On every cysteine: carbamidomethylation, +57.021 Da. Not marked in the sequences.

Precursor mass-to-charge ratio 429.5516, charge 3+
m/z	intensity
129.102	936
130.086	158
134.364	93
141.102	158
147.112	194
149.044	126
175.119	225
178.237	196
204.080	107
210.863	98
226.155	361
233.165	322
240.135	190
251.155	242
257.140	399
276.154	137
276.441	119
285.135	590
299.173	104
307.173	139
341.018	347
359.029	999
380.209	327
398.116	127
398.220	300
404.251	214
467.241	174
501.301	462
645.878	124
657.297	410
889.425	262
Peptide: HFISGDEPKEK
How sure: almost certain
Other candidates: nothing close
Mods: none
Formula: C57H87N15O19
Calculated mass: 1285.6303 Da
Precursor mass error: +2.1 ppm
Bonds covered: 7 of 10
Protein match: 2',3'-cyclic-nucleotide 3'-phosphodiesterase (Cnp, P16330)
Species: Mus musculus
Residues the ladder does not order: H1-F2, S4-D6
Annotation:
129.102	936	y1-H2O
130.086	158	y1-NH3
134.364	93	?
141.102	158	?
147.112	194	y1
149.044	126	?
175.119	225	?
178.237	196	?
204.080	107	?
210.863	98	?
226.155	361	int(PK)
233.165	322	?
240.135	190	?
251.155	242	y4(2+)
257.140	399	a2
276.154	137	y2
276.441	119	?
285.135	590	b2
299.173	104	?
307.173	139	?
341.018	347	?
359.029	999	?
380.209	327	b3-H2O
398.116	127	?
398.220	300	b3
404.251	214	y3
467.241	174	b4-H2O
501.301	462	y4
645.878	124	?
657.297	410	b6
889.425	262	y8

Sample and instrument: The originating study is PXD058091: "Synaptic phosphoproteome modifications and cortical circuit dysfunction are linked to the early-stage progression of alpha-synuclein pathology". The material is from Mus musculus. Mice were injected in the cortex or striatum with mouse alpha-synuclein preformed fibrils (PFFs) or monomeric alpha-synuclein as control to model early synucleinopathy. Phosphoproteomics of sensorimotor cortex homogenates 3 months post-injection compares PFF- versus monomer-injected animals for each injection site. Experimental condition: strain: C57; material: sensorimotor cortex homogenate; treatment: alpha-synuclein preformed fibrils; time: 3 months post-injection; extract: phosphopeptide enrichment (PolyMAC). For digestion, trypsin was used. For these measurements the instrument was Orbitrap Fusion Lumos and fragmentation was done by HCD.